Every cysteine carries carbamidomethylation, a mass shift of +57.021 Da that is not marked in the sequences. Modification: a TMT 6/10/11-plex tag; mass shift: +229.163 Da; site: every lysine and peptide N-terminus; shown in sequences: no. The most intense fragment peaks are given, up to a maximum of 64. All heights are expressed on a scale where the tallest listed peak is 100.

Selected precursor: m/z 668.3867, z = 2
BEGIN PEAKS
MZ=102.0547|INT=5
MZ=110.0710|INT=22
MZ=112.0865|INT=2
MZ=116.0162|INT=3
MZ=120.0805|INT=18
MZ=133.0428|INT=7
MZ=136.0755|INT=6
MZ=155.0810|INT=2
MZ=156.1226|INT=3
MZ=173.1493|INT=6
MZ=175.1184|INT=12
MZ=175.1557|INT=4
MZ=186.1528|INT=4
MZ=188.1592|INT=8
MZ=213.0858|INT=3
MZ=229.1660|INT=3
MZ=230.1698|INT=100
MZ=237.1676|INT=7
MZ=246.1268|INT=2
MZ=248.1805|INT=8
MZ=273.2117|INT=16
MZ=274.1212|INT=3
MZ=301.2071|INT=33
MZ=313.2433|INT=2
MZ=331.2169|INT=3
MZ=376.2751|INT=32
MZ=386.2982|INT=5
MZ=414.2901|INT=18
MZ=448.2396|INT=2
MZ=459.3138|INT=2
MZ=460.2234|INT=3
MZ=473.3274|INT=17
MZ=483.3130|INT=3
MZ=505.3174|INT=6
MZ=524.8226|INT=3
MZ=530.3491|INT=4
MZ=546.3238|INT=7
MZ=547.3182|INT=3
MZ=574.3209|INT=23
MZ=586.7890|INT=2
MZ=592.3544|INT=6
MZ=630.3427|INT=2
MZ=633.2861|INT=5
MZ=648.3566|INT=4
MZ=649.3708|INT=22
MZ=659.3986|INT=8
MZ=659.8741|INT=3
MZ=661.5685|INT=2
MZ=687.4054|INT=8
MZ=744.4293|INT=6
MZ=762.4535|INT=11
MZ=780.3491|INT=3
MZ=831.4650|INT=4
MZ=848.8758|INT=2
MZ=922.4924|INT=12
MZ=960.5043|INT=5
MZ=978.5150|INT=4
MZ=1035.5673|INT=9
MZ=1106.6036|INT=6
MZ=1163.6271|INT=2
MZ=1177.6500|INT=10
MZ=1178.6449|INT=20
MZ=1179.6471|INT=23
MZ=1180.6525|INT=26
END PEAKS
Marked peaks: 376.28 (y1), 505.32 (y2), 592.35 (y3), 649.37 (y4), 762.45 (y5), 922.49 (y6), 1035.57 (y7), 301.21 (b1), 414.29 (b2), 574.32 (b3), 687.41 (b4), 744.43 (b5), 831.47 (b6), 960.50 (b7), 273.21 (a1), 386.30 (a2), 546.32 (a3), 659.87 (precursor-NH3++), 102.05 (imm. E), 133.04 (imm. C(cam)), 230.17 (cleaved tag)
Top hit: ALCIGSEK (confidence 99%)
Mods: only the fixed ones
Molecular formula: C52[13C]8H104N12[15N]2O17S
Monoisotopic mass: 1334.7634 Da
Error: -3.4 ppm
Bond coverage: 7 of 7
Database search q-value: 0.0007
From protein: Serotransferrin (TF, Q29443)
Residues: 519-526
Measured neutral mass: 1334.759 Da
Peptide ends: one end was not made by the enzyme
Residues the ladder does not order: none

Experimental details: The sample material stems from Bos taurus. Recorded for this sample: material: serum; time: 12-24 h after calving; mixed groups: retained placenta and physiologic puerperium samples plus pooled internal standard. Protease for the digest: trypsin. MS instrument: Q Exactive.